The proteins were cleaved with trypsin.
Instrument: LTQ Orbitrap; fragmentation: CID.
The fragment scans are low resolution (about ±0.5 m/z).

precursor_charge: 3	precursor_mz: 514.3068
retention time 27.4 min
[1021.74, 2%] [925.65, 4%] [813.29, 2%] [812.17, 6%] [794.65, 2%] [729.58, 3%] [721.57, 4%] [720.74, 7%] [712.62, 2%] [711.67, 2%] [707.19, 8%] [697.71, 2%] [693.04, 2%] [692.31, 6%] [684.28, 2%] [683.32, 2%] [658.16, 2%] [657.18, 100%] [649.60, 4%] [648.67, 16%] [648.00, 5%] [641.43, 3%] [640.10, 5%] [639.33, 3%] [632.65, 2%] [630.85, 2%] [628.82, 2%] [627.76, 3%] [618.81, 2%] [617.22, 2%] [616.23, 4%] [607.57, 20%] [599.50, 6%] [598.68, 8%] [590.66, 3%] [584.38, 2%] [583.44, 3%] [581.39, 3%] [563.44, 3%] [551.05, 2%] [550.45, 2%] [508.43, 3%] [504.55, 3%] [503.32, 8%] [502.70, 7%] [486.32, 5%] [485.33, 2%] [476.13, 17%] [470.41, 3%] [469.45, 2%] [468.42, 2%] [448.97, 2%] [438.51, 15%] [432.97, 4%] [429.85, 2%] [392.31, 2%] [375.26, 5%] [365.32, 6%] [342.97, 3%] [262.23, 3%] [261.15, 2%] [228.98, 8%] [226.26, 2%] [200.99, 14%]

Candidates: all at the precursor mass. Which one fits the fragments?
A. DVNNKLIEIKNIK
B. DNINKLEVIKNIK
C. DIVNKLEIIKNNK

C fits best. b and y ions matched: 7 for A, 6 for B and 17 for C.

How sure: 0.99
Explained peaks: 657.18 is y11++, 607.57 is y10++, 476.13 is y12+++, 648.67 is y11-NH3++, 438.51 is y11+++, 200.99 is a2, 228.98 is b2, 503.32 is y4, 365.32 is y6++, 375.26 is y3, 616.23 is y5, 925.65 is b8, 729.58 is y6, 683.32 is b6, 617.22 is y5 iso1